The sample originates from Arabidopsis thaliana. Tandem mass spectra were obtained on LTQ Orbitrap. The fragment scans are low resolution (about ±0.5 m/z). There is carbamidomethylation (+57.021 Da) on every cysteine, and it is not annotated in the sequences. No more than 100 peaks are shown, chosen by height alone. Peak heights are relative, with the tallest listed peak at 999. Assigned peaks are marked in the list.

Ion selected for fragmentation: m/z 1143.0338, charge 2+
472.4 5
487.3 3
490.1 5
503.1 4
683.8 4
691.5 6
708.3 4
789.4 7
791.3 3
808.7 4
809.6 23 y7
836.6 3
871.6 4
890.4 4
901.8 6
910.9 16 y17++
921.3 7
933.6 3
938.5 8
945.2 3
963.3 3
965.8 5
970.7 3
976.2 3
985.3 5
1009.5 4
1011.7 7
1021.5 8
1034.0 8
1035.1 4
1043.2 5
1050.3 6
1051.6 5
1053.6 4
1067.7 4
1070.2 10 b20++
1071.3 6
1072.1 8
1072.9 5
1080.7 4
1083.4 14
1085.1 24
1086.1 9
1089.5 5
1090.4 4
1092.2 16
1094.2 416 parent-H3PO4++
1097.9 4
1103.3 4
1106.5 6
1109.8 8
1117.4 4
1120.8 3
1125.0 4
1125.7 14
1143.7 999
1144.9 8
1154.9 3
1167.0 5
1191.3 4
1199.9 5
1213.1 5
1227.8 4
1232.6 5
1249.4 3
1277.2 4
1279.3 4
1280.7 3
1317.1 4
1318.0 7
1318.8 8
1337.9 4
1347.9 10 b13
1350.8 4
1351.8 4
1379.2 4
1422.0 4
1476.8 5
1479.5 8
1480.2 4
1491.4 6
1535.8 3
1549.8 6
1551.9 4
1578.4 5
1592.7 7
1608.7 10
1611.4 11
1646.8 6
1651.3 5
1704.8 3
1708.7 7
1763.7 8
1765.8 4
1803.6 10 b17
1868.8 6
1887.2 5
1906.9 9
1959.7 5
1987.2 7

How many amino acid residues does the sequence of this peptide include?
Its length is 21 residues.

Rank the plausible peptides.
ANLS[+79.9663]PAGDKANVEEPMVYATK (0.99)